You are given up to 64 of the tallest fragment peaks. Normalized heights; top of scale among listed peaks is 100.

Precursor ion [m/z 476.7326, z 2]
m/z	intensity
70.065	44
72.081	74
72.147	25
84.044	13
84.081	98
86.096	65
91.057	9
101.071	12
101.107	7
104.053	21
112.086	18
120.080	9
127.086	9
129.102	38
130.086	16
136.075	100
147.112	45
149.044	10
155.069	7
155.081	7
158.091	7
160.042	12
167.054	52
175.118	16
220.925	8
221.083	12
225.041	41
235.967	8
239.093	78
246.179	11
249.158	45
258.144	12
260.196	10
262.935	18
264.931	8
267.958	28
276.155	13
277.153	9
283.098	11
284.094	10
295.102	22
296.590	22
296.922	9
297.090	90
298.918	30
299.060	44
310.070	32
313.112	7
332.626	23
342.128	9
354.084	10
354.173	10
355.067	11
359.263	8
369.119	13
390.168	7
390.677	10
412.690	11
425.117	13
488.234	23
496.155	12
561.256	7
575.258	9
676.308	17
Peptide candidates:
* YLTSPDEK, probability 98%
Modifications: none
Elemental formula: C42H65N9O16
Precursor error: -4.5 ppm
Bond coverage: 5 of 7
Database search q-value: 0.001
Order taken from the database: Y1-L2, P5-D6
Fragment ions:
70.065	44	Imm-P
72.081	74	?
72.147	25	?
84.044	13	Imm-E-H2O
84.081	98	Imm-K-NH3
86.096	65	Imm-L/I
91.057	9	?
101.071	12	?
101.107	7	Imm-K
104.053	21	?
112.086	18	?
120.080	9	?
127.086	9	?
129.102	38	y1-H2O
130.086	16	y1-NH3
136.075	100	Imm-Y
147.112	45	y1
149.044	10	?
155.069	7	?
155.081	7	?
158.091	7	?
160.042	12	?
167.054	52	?
175.118	16	?
220.925	8	?
221.083	12	?
225.041	41	?
235.967	8	?
239.093	78	?
246.179	11	?
249.158	45	a2
258.144	12	y2-H2O
260.196	10	?
262.935	18	?
264.931	8	?
267.958	28	?
276.155	13	y2
277.153	9	b2
283.098	11	?
284.094	10	?
295.102	22	?
296.590	22	?
296.922	9	?
297.090	90	?
298.918	30	?
299.060	44	?
310.070	32	?
313.112	7	?
332.626	23	?
342.128	9	int PDE
354.084	10	?
354.173	10	?
355.067	11	?
359.263	8	?
369.119	13	?
390.168	7	?
390.677	10	?
412.690	11	?
425.117	13	?
488.234	23	y4
496.155	12	?
561.256	7	?
575.258	9	y5
676.308	17	y6

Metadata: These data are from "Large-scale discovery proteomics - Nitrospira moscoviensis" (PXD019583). Sample origin: Nitrospira moscoviensis. Experimental condition: run type: fraction series; strain: M-1; genome: NZ_CP011801.1; material: cells; medium: NOB mineral salts medium with nitrite; setting: membrane bioreactor, steady state; extract: soluble protein fraction, high pH reversed-phase fractionated; fraction: high pH fraction 2. The proteins were cleaved with trypsin. Recorded on Q Exactive.